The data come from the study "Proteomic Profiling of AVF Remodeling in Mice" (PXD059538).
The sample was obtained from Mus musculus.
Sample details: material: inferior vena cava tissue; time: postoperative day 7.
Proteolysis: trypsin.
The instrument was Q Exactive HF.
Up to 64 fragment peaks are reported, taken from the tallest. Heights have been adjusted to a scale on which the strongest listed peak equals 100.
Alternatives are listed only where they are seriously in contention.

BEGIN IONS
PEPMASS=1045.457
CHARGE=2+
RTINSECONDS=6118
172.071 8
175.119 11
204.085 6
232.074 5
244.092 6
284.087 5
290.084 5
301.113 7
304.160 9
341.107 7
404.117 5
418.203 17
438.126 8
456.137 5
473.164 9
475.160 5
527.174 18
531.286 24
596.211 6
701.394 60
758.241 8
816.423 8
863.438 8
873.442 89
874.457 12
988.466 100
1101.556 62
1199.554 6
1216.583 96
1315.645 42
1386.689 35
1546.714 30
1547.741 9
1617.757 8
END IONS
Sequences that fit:
#1 NGEGDAC(+57.02)AVDIDGDGILNER (99%)
Molecular formula: C82H132N26O36S; Monoisotopic mass: 2088.9018 Da; Share of listed intensity explained: 91%; Organism: Mus musculus; Observed mass: 2088.899 Da; Order not fixed by the main ion series: N1-G2, G4-D5, G15-I16
Fragment annotation: y1 = 175.119, y2 = 304.160, y3 = 418.203, y4 = 531.286, y6 = 701.394, y7 = 816.423, y8 = 873.442, y9 = 988.466, y10 = 1101.556, y11 = 1216.583, y12 = 1315.645, y13 = 1386.689, y14 = 1546.714, y15 = 1617.757, b2 = 172.071, b3 = 301.113, b5 = 473.164, y11-NH3 = 1199.554, b3-NH3 = 284.087, b4-NH3 = 341.107, b5-NH3 = 456.137, b6-NH3 = 527.174, b8-NH3 = 758.241, AC(+57.02) internal = 232.074, NE internal = 244.092